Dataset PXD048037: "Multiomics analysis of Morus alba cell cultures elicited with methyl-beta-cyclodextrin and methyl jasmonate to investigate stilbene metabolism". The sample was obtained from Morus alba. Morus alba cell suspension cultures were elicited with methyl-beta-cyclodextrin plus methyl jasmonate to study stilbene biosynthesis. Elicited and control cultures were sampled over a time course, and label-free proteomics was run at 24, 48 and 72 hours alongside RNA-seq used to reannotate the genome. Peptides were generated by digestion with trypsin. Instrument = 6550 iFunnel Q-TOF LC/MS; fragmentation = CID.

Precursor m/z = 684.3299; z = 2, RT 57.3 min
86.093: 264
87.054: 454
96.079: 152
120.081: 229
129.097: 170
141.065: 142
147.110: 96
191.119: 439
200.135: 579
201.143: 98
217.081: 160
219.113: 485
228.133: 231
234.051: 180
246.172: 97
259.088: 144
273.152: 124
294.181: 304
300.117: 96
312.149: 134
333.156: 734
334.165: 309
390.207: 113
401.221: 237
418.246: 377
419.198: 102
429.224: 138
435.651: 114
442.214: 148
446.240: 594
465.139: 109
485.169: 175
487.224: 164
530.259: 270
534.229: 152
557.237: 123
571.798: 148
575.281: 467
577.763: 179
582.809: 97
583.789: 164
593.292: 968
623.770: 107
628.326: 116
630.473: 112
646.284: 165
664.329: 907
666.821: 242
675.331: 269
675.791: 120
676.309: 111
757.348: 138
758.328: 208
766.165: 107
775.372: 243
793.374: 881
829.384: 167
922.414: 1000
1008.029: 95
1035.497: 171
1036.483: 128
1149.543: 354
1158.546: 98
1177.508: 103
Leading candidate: AFNLEEAPSDFK - almost certain
Modifications: none; Molecular formula: C62H90N14O21; Theoretical neutral mass: 1366.6405 Da; Error: +3.5 ppm; Matched intensity: 53%; Backbone bonds with an ion: 7 of 11; Protein match: Glutaredoxin-dependent peroxiredoxin (L484_007342, W9QVC2); Protein positions: 187-198; Order not shown by the fragments: A1-F2, P8-D10, F11-K12
Peak annotations:
ion	m/z
y8	922.414
y5	593.292
y6	664.329
y7	793.374
b3	333.156
b4	446.240
b2	219.113
b5	575.281
a2	191.119
a4	418.246
y10	1149.543
y2	294.181
internal-NL	228.133
Imm-F	120.081
b7-NH3	758.328
y9	1035.497
b7-H2O	757.348
internal-PSD	300.117